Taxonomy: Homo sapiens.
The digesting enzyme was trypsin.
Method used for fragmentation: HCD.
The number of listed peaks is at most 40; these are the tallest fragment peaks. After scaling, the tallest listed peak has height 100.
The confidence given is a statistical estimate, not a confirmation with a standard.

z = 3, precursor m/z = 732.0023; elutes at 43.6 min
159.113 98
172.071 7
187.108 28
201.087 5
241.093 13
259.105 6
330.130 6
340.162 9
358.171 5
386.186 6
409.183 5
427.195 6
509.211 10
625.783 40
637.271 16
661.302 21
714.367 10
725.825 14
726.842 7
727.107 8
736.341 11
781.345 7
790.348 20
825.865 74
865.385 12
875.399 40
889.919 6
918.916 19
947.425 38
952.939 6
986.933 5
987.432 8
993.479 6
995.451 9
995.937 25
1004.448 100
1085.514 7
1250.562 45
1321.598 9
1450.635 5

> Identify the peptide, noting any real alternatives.
SVNGSVAEEAPC[+57.0215]KEVQSSC[+57.0215]R
Assignment confidence: near certain, 99%

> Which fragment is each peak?
ion	m/z
y18++	1004.45
a2+	159.11
y14++	825.87
y10+	1250.56
y15++	875.40
y10++	625.78
y17++	947.43
b2+	187.11
y18-NH3++	995.94
y11++	661.30
y13++	790.35
y16++	918.92
y5+	637.27
y12++	725.83
internal-NGS-H2O	241.09
y7+	865.39
y6+	736.34
y4+	509.21
y11+	1321.60
b4-H2O+	340.16
y18-H2O++	995.45
internal-NG	172.07
y13-H2O++	781.35
y8+	993.48
b5-H2O+	427.20
internal-NGS	259.11
internal-AEE	330.13
internal-PC[+57.0215]K	386.19
y12+	1450.64
internal-AE	201.09
b4+	358.17

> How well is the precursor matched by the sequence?
The mass error is +2.8 ppm, as the calculated m/z is 732.0003.

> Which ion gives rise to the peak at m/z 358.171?
m/z 358.171 is b4+: the first 4 residues (SVNG), charge 1+.

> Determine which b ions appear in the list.
b2 and b4.